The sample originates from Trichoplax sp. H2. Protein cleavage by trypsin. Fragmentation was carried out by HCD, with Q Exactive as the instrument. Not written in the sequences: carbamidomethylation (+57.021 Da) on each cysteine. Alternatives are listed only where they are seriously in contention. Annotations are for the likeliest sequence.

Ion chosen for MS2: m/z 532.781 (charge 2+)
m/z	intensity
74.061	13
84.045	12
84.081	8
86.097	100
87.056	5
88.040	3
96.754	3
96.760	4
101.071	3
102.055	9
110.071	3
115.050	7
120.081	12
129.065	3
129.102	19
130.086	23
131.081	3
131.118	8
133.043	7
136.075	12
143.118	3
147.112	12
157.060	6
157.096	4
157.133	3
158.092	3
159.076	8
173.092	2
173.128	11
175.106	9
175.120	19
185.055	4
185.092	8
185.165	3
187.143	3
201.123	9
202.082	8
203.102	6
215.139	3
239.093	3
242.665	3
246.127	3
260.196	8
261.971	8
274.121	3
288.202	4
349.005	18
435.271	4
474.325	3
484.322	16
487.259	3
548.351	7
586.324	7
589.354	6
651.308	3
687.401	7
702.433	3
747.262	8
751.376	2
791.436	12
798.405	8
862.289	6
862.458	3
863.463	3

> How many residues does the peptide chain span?
Its length is 8 residues.

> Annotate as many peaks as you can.
immonium E-18 84.045 | immonium L/I 86.097 | immonium N 87.056 | immonium E 102.055 | immonium F 120.081 | immonium C(cam) 133.043 | y1-17 158.092 | y1 175.120 | a2 246.127 | b2 274.121 | y2 288.202 | y3 435.271 | y4 548.351 | y6 791.436

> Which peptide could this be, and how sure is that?
ICNEIFLR
P(correct): 99%

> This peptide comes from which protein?
polynucleotide adenylyltransferase (TRIADDRAFT_30173, B3S6L9, Trichoplax adhaerens), residues 312 to 319.